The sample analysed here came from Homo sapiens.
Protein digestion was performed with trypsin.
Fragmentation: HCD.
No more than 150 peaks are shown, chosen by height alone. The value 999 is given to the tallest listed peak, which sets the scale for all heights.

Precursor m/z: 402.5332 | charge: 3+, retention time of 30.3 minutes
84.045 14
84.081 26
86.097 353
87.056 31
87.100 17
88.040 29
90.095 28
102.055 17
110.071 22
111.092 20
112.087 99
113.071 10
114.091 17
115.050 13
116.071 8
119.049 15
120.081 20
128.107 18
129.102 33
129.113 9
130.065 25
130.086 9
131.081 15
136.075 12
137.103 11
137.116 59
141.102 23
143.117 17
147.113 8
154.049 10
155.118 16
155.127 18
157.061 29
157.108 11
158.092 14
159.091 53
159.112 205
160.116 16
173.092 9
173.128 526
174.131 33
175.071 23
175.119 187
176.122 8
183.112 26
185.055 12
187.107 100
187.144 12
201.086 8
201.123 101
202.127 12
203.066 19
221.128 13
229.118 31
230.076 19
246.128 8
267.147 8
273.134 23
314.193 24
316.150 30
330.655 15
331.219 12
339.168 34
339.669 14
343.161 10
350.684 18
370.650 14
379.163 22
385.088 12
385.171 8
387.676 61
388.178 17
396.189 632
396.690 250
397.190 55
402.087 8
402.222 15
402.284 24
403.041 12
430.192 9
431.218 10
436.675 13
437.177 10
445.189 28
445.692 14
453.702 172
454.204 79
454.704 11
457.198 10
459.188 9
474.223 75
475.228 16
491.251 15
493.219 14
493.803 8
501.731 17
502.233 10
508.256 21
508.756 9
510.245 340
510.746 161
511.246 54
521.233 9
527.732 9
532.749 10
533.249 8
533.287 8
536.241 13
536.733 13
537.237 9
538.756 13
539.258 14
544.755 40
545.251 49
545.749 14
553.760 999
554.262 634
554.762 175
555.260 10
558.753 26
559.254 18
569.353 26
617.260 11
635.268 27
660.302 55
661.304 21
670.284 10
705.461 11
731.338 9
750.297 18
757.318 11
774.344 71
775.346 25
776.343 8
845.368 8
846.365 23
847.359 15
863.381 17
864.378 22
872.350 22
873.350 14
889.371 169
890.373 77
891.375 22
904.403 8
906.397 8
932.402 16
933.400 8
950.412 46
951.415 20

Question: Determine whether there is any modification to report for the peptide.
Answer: Yes. On the peptide: carbamidomethylation on C7.

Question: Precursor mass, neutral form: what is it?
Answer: 1204.578 Da. Working: subtract the proton mass 1.00728 from the m/z, then multiply by 3.

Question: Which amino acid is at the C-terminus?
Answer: Arginine [R].

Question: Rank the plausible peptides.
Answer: VSIDNWC[+57.0215]RR
ID confidence: 99%
Other possibilities: none

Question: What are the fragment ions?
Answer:
| m/z | ion |
|---|---|
| 86.097 | imm. L/I |
| 87.056 | imm. N |
| 87.100 | imm. L/I iso1 |
| 88.040 | imm. D |
| 112.087 | imm. R-NH3 |
| 129.113 | imm. R |
| 157.108 | y1-H2O |
| 158.092 | y1-NH3 |
| 159.091 | imm. W |
| 159.112 | a2 |
| 160.116 | a2 iso1 |
| 173.128 | internal SI-CO |
| 174.131 | internal SI-CO iso1 |
| 175.119 | y1 |
| 176.122 | y1 iso1 |
| 183.112 | internal SI-H2O |
| 187.107 | b2 |
| 201.123 | internal SI |
| 202.127 | internal SI iso1 |
| 229.118 | internal ID |
| 230.076 | internal DN |
| 246.128 | y3 2+ |
| 314.193 | y2-NH3 |
| 316.150 | internal SID |
| 330.655 | y4-NH3 2+ |
| 331.219 | y2 |
| 339.168 | y4 2+ |
| 339.669 | y4 2+ iso1 |
| 343.161 | internal IDN |
| 387.676 | y5-NH3 2+ |
| 388.178 | y5-NH3 2+ iso1 |
| 396.189 | y5 2+ |
| 396.690 | y5 2+ iso1 |
| 397.190 | y5 2+ iso2 |
| 430.192 | internal SIDN |
| 445.189 | y6-NH3 2+ |
| 445.692 | y6-NH3 2+ iso1 |
| 453.702 | y6 2+ |
| 454.204 | y6 2+ iso1 |
| 454.704 | y6 2+ iso2 |
| 474.223 | y3-NH3 |
| 475.228 | y3-NH3 iso1 |
| 491.251 | y3 |
| 501.731 | y7-NH3 2+ |
| 502.233 | y7-NH3 2+ iso1 |
| 510.245 | y7 2+ |
| 510.746 | y7 2+ iso1 |
| 511.246 | y7 2+ iso2 |
| 544.755 | y8-H2O 2+ |
| 545.251 | y8-NH3 2+ |
| 545.749 | y8-NH3 2+ iso1 |
| 553.760 | y8 2+ |
| 554.262 | y8 2+ iso1 |
| 554.762 | y8 2+ iso2 |
| 555.260 | y8 2+ iso3 |
| 617.260 | internal NWC[+57.0215]R |
| 660.302 | y4-NH3 |
| 661.304 | y4-NH3 iso1 |
| 774.344 | y5-NH3 |
| 775.346 | y5-NH3 iso1 |
| 776.343 | y5-NH3 iso2 |
| 889.371 | y6-NH3 |
| 890.373 | y6-NH3 iso1 |
| 891.375 | y6-NH3 iso2 |
| 906.397 | y6 |

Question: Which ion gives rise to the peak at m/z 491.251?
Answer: The peak at m/z 491.251 is the ion y3, which here means the last 3 residues (CRR), charge 1+.

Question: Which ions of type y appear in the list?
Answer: y1, y2, y3, y4, y5, y6, y7 and y8.

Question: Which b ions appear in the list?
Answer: b2.

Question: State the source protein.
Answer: Amyloid beta precursor like protein 2 (APLP2, Q06481), residues 110 to 118.